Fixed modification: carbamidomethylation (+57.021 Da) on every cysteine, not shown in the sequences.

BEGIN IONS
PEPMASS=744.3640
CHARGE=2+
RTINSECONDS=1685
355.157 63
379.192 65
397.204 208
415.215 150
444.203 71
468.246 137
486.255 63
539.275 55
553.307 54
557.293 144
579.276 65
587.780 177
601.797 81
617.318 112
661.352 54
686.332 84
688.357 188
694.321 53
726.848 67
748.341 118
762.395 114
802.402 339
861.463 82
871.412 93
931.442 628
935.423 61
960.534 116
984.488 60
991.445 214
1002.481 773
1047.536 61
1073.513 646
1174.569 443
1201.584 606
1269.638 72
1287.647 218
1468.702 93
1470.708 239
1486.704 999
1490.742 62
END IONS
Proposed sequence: EAITAAENALEEAR (very high)
Modifications: none
Theoretical neutral mass: 1486.7264 Da
Precursor error: -8.7 ppm
Cleavages seen: 9 of 13
Taxon: Periconia digitata
Peak assignments:
397.204  b4-H2O
415.215  b4
468.246  b5-H2O
486.255  b5
539.275  b6-H2O
557.293  b6
579.276  y11-NH3(2+)
587.780  y11(2+)
617.318  y5
686.332  b7
688.357  y6
802.402  y7
871.412  b9
931.442  y8
984.488  b10
1002.481  y9
1073.513  y10
1174.569  y11
1269.638  y12-H2O
1287.647  y12

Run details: Sample: Periconia digitata. Recorded for this sample: strain: Y3 (CNCM I-4278); material: mycelium. Digest: trypsin. Spectra from timsTOF Pro.